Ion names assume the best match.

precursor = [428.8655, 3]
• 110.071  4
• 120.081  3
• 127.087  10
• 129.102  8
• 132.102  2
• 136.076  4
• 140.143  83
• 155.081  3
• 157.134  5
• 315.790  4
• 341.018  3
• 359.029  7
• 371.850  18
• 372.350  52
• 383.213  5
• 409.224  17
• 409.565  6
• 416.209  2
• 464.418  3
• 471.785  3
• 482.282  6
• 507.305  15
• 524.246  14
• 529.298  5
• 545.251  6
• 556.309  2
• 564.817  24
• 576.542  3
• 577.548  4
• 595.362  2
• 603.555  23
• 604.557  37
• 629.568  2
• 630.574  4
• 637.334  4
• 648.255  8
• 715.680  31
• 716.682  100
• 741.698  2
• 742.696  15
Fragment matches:
y3: 409.224
y4: 524.246
y5: 637.334
b3: 416.209
b4: 545.251
b5: 648.255
imm. F: 120.081
Suggested sequence: MRQECLDSRF (90%)
Modifications: none
Molecular formula: C52H85N17O17S2
Calculated monoisotopic mass: 1283.5751 Da
Share of listed intensity explained: 10%
Protein match: Proteasome subunit alpha type-1 (PSMA1, P25786)
Organism: Homo sapiens
Neutral mass: 1283.575 Da
Order not fixed by the main ion series: M1-Q3, S8-F10

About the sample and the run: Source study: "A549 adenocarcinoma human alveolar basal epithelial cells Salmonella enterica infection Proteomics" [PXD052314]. Species in the dataset: Escherichia coli and Homo sapiens. These are peptides measured without any protease digest. Instrument: Orbitrap Exploris 480, HCD.